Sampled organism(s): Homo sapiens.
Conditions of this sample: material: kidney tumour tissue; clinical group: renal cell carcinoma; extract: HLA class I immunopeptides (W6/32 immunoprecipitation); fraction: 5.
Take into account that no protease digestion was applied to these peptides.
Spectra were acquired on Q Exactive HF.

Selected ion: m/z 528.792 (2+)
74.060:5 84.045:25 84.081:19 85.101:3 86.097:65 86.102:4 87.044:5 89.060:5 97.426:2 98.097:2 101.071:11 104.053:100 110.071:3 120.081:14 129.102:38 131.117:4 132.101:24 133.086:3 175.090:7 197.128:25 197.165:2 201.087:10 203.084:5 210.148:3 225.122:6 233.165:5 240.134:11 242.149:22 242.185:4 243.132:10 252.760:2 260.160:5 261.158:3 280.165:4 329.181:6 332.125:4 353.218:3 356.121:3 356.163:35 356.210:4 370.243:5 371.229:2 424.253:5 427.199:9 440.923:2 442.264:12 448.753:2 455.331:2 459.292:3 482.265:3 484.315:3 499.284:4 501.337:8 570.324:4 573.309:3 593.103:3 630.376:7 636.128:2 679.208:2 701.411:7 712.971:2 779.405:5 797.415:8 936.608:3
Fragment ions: 84.05 is a1+; 84.08 is immonium K-NH3; 86.10 is immonium L/I; 101.07 is immonium Q; 104.05 is immonium M; 132.10 is y1+; 175.09 is int. MA-CO; 197.13 is a2+; 201.09 is int. AE; 203.08 is int. MA; 225.12 is b2+; 242.15 is y2-H2O+; 242.19 is int. KL; 243.13 is y2-NH3+; 260.16 is y2+; 329.18 is int. AEK; 332.13 is int. MAE; 353.22 is int. EKL-H2O; 356.16 is b3+; 356.21 is y3-NH3+; 370.24 is int. KLQ; 371.23 is int. EKL; 427.20 is b4+; 442.26 is int. AEKL; 484.32 is y4-NH3+; 499.28 is int. EKLQ; 501.34 is y4+; 630.38 is y5+; 701.41 is y6+; 779.41 is b7-H2O+; 797.42 is b7+
Candidate: (pyro)-QLMAEKLQL [0.99]
Mods: cyclisation to pyroglutamate on the N-terminus | Monoisotopic mass: 1055.5685 Da | Intensity explained: 74% | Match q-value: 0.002 | From protein: Myosin-9 (MYH9, P35579) | Position in protein: 877-885